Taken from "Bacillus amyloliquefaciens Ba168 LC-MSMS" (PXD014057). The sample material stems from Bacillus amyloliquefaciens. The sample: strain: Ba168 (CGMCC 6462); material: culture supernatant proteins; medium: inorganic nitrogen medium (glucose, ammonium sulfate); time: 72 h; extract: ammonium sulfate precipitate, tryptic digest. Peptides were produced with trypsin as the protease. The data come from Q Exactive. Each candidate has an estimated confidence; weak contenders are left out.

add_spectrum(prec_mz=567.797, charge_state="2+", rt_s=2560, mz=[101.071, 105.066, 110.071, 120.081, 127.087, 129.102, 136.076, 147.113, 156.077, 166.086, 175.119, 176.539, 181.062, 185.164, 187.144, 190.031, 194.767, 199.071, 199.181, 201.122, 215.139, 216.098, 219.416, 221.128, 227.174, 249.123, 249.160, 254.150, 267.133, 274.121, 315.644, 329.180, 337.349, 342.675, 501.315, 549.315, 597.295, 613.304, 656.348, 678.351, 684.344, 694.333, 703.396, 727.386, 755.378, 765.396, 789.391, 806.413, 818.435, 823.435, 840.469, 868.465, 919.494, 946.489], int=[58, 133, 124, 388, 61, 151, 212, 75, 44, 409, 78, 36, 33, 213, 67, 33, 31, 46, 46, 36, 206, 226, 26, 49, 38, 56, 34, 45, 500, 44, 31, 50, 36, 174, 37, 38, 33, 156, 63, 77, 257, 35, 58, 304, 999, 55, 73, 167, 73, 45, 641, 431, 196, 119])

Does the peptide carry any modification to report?
Modifications to report: none.

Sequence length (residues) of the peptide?
It has 9 residues.

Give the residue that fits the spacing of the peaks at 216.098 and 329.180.
A gap of 113.082 fits leucine or isoleucine (L/I), residue mass 113.084.

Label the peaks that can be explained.
175.119 -> y1, 549.315 -> y4, 678.351 -> y5, 806.413 -> y6, 919.494 -> y7, 216.098 -> b2, 329.180 -> b3, 789.391 -> y6-NH3, 199.071 -> b2-NH3, 101.071 -> Imm-Q, 120.081 -> Imm-F

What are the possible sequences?
SQLQEFVQR 98%